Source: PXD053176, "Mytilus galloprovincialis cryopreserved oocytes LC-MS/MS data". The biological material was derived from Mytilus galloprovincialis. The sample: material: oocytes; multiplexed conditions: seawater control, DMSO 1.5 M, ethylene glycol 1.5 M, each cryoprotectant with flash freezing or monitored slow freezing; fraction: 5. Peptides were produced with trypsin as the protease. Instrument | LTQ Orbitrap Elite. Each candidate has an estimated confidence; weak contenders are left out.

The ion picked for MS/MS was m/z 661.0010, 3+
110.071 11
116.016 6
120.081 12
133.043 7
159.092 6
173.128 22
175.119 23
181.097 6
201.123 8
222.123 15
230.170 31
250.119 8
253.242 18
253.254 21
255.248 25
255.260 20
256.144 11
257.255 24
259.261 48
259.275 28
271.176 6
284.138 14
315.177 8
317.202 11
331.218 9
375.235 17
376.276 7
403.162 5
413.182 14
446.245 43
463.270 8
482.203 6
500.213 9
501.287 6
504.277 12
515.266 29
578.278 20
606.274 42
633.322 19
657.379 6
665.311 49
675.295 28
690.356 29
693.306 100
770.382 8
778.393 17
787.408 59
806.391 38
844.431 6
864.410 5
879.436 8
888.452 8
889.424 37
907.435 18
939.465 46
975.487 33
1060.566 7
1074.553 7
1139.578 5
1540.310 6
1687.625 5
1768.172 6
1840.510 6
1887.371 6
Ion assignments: 175.119 y1 | 375.235 y3 | 504.277 y4 | 690.356 y5 | 787.408 y6 | 888.452 y7 | 975.487 y8 | 1074.553 y9 | 331.218 b1 | 446.245 b2 | 606.274 b3 | 693.306 b4 | 806.391 b5 | 907.435 b6 | 271.176 y2-NH3 | 770.382 y6-NH3 | 675.295 b4-H2O | 889.424 b6-H2O | 578.278 a3 | 665.311 a4 | 778.393 a5 | 173.128 int. SL-CO | 201.123 int. SL | 256.144 int. PW-CO | 284.138 int. PW | 403.162 int. WES | 413.182 int. PWE | 500.213 int. PWES | 133.043 imm C(cam) | 159.092 imm W | 230.170 intact tag
Interpretation: (+229.16)-TDC(+57.02)SLTVSTPWESLR
Match probability: 99%
Mods: a TMT 6/10/11-plex tag on the N-terminus and carbamidomethylation on C3
Chemical formula: C82[13C]4H138N21[15N]O29S
Calculated mass: 1979.9825 Da
Mass error: -0.7 ppm
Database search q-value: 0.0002
Observed mass: 1979.981 Da